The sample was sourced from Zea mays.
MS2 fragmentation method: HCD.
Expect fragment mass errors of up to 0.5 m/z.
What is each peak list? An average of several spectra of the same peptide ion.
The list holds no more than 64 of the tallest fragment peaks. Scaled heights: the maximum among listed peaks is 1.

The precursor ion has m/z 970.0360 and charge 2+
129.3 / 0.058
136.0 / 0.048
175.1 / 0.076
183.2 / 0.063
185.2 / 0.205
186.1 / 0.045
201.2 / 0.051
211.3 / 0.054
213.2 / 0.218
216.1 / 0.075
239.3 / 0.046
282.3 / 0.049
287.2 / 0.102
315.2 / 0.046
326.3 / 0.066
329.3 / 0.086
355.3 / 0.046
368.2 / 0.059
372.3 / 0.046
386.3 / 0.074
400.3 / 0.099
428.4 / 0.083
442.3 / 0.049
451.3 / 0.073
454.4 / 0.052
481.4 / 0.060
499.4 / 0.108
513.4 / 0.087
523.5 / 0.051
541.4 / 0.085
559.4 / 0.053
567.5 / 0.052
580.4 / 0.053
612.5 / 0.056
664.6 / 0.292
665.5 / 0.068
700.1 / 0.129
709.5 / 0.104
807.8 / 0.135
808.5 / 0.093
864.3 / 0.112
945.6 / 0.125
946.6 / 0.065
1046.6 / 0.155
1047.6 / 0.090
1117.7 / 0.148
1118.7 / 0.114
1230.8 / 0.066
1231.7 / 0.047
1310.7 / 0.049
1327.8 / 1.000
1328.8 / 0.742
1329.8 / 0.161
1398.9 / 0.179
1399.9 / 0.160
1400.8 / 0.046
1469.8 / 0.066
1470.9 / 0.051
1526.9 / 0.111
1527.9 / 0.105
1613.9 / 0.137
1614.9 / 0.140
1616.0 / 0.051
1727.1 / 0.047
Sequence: VILSGAAPLATHVEEYLR (firm, 99%)
PTMs: none
Elemental formula: C88H143N23O26
Monoisotopic mass: 1938.0575 Da
Matched intensity: 74%
Annotation:
175.1	y1
451.3	y3
580.4	y4
808.5	y6
945.6	y7
1046.6	y8
1117.7	y9
559.4	y9++
1327.8	y11
664.6	y11++
1398.9	y12
700.1	y12++
1469.8	y13
1526.9	y14
1613.9	y15
807.8	y15++
1727.1	y16
864.3	y16++
213.2	b2
326.3	b3
541.4	b6
612.5	b7
1310.7	y11-NH3
523.5	b6-H2O
185.2	a2
442.3	a5
513.4	a6
709.5	y5 or b8
946.6	y7 13C
1047.6	y8 13C
1118.7	y9 13C
1328.8	y11 13C
1399.9	y12 13C
1527.9	y14 13C
1614.9	y15 13C